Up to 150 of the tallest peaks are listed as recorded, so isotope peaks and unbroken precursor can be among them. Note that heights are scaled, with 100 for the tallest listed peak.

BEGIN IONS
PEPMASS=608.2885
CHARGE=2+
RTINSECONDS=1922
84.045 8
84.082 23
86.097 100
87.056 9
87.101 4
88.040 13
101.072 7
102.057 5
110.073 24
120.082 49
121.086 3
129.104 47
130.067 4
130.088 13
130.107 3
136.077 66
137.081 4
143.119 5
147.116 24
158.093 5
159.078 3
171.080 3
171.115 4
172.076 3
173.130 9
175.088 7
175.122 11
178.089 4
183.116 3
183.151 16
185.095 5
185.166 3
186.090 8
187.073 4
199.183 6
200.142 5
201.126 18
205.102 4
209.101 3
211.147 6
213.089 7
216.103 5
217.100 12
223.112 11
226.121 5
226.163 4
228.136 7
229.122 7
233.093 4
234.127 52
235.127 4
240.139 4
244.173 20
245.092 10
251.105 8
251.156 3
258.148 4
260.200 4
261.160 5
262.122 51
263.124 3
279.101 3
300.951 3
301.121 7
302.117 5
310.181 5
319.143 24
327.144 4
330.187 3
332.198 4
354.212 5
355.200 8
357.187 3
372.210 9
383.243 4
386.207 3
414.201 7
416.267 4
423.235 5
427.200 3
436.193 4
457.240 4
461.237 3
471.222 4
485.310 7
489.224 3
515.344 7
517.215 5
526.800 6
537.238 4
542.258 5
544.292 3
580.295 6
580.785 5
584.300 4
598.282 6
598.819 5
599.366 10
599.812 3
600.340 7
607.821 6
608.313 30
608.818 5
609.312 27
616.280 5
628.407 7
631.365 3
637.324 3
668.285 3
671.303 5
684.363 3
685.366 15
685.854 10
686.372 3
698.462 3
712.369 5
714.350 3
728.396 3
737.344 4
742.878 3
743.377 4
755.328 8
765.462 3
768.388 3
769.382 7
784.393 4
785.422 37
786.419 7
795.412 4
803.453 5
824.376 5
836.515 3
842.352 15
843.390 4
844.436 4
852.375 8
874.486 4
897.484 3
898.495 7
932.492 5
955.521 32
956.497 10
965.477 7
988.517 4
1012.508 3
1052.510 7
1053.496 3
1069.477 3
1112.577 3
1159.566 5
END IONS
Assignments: Imm-E-18 at 84.045, Imm-K-17 at 84.082, Imm-L/I at 86.097, Imm-N at 87.056, Imm-L/I 13C at 87.101, Imm-D at 88.040, Imm-E at 102.057, Imm-F at 120.082, Imm-F 13C at 121.086, y1-18 at 129.104, y1-17 at 130.088, y1-18 13C at 130.107, Imm-Y at 136.077, Imm-Y 13C at 137.081, y1 at 147.116, a2 at 223.112, b2-18 at 233.093, b2 at 251.105, y2 at 261.160, y3 at 332.198, y4 at 461.237, y6 at 737.344, b6 at 755.328, y7 at 852.375, y8 at 965.477, y9 at 1052.510, b9 at 1069.477
Candidates, best first:
1. YSLDEFEANK - 0.90
Modified residues: none
Chemical formula: C54H78N12O20
Theoretical neutral mass: 1214.5455 Da
Error: +13.9 ppm
Cleavages seen: 8 of 9
Source protein: Myoferlin (MYOF, Q9NZM1)
Location: 1705-1714
Measured neutral mass: 1214.562 Da
Peptide ends: one end was not made by the enzyme
Order not shown by the fragments: E5-F6

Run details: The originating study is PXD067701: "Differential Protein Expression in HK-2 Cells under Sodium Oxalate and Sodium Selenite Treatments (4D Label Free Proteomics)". Source organism: Homo sapiens. Sample conditions: strain: HK-2; material: cells. Proteins were digested with trypsin. Data were collected with HCD fragmentation on Q Exactive.